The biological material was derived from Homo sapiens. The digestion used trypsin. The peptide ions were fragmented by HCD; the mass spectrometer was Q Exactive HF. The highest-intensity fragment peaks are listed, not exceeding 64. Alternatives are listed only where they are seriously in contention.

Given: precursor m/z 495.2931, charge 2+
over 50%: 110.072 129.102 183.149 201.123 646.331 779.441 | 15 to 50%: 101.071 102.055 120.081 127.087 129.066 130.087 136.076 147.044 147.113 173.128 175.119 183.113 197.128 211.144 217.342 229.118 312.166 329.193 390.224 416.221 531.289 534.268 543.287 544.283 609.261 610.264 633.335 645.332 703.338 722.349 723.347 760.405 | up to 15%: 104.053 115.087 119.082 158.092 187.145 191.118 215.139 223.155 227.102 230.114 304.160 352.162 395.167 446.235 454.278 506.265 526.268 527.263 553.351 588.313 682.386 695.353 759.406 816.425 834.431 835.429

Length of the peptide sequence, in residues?
9 residues.

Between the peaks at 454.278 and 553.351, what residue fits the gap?
The difference is 99.073, which corresponds to valine (V), residue mass 99.068.

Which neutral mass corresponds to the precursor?
The expression (m/z − 1.00728) × 2 evaluates to 988.572 Da.

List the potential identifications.
PLPEVAHVK (almost certain, 99%)

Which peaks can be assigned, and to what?
- E immonium, 102.06
- H immonium, 110.07
- y1-H2O, 129.10
- y1-NH3, 130.09
- y1, 147.11
- a2, 183.15
- b2, 211.14
- y7++, 390.22
- y4, 454.28
- PEVAH internal, 534.27
- y5, 553.35
- PEVAHV internal, 633.34
- y6, 682.39
- y7, 779.44

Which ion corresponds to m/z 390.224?
At m/z 390.224: y7++, corresponding to the last 7 residues (PEVAHVK), charge 2+.

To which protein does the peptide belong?
Cytochrome c oxidase subunit 4 isoform 1, mitochondrial (COX4I1, P13073), residues 45 to 53.

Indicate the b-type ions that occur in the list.
b2.